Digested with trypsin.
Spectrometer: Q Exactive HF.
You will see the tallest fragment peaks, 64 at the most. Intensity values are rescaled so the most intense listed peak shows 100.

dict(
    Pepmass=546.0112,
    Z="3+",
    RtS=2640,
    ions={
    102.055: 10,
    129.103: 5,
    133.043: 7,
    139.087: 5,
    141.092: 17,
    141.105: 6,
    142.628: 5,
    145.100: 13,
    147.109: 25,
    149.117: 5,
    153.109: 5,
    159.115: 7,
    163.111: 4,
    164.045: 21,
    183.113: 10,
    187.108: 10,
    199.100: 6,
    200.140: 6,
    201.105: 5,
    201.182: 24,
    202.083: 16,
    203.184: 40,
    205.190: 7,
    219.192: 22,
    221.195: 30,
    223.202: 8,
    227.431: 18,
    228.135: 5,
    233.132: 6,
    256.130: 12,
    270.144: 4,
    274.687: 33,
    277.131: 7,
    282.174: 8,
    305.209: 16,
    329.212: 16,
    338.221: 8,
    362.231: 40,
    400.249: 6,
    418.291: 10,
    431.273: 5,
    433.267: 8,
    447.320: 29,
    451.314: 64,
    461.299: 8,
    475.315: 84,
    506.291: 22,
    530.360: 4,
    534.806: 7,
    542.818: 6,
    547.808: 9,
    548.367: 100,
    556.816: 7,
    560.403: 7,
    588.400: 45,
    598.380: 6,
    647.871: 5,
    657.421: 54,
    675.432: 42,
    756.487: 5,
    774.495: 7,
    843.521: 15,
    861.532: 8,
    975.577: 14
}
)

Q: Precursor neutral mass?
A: (m/z − 1.00728) × 3 = 1635.012 Da.

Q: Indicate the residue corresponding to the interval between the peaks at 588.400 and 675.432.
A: The gap amounts to 87.032; the matching residue is serine (S) at residue mass 87.032.

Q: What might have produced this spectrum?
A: [iTRAQ8plex]-GLISVSNLPK[iTRAQ8plex]
Match probability: 99%

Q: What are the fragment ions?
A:
187.108,int. SV
202.083,int. SN
274.687,y_2^2
305.209,intact tag
362.231,b_1
447.320,a_2
451.314,y_1
475.315,b_2
530.360,y_2-18
548.367,y_2
560.403,a_3
588.400,b_3
657.421,b_4-18
675.432,b_4
756.487,b_5-18
774.495,b_5
843.521,b_6-18
861.532,b_6
975.577,b_7

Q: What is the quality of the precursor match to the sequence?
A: The expected m/z is 546.0133, making the error -3.8 ppm.

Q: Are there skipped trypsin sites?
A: None.

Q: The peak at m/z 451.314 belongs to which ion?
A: m/z 451.314 = y_1; the last residue (K), charge 1+.

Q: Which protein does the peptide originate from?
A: Acidic leucine-rich nuclear phosphoprotein 32 family member (ANP32B, A0A452EQC6), residues 53 to 62; number of other genes with the same peptide: 2.